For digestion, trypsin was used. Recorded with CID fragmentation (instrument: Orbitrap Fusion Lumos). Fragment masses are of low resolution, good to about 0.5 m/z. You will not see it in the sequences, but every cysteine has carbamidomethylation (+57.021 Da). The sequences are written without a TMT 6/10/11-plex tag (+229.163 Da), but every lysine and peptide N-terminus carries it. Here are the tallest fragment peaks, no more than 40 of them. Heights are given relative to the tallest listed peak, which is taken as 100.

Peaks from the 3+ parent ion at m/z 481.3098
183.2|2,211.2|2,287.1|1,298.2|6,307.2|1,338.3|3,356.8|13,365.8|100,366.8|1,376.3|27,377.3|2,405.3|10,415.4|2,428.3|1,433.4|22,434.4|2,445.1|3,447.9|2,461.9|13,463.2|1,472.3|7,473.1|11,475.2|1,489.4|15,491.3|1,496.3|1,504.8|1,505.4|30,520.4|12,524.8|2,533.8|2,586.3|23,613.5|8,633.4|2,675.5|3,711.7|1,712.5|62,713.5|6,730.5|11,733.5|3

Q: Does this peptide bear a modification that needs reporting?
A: No, there is none to report.

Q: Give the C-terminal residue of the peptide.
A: K (lysine).

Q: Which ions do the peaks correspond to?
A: 376.3 [y1 +K], 433.4 [y2 +G], 520.4 [y3 +S], 633.4 [y4 +I], 730.5 [y5 +P], 365.8 [y5²⁺], 613.5 [b5], 712.5 [b6 +V], 405.3 [b7²⁺ +P], 461.9 [b8²⁺ +I], 505.4 [b9²⁺ +S], 533.8 [b10²⁺ +G], 298.2 [b5-H2O²⁺], 524.8 [b10-H2O²⁺], 356.8 [b6²⁺ or y5-H2O²⁺], 377.3 [y1 iso1], 434.4 [y2 iso1]

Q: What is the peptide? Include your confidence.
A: AALGAVPISGK (confident)

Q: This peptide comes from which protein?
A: Tyrosine-protein kinase ABL2 (ABL2, P42684), residues 1025 to 1035.

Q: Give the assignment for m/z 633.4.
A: The peak at m/z 633.4 belongs to y4, i.e. the last 4 residues (ISGK), charge 1+.

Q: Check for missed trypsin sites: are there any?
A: No missed cleavages.

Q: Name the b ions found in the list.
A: b5, b6, b7, b8, b9 and b10.